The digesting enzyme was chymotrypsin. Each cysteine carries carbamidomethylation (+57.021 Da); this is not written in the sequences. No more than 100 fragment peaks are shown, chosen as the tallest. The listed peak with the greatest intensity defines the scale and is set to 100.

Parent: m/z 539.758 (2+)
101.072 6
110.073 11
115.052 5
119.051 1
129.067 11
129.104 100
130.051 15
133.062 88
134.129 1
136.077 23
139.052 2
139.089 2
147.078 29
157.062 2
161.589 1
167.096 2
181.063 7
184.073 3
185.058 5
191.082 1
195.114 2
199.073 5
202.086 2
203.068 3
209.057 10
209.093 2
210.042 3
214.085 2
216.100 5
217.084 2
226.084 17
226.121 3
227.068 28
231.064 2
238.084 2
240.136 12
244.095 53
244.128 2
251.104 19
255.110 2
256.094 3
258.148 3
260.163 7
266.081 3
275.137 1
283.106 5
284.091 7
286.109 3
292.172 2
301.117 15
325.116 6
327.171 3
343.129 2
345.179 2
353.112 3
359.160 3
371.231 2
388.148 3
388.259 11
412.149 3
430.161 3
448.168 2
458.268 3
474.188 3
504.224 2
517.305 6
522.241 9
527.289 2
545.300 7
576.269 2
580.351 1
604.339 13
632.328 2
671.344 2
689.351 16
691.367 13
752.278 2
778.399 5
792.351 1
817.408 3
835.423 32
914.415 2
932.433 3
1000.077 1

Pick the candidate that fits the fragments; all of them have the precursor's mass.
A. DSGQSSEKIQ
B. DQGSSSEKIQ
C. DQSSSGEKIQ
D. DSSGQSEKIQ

B, sequence DQGSSSEKIQ.

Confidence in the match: high, 99%
Identified fragments: 244.095: b2, 835.423: y8, 147.078: y1, 227.068: b2-NH3, 226.084: b2-H2O, 301.117: b3, 130.051: y1-NH3, 604.339: y5, 691.367: y6, 388.259: y3, 129.067: y1-H2O, 284.091: b3-NH3, 260.163: y2, 517.305: y4, 101.072: immonium Q, 216.100: a2, 778.399: y7, 283.106: b3-H2O, 817.408: y8-H2O, 327.171: int. SEK-H2O, 458.268: int. SEKI, 932.433: b9, 388.148: b4, 371.231: y3-NH3, 345.179: int. SEK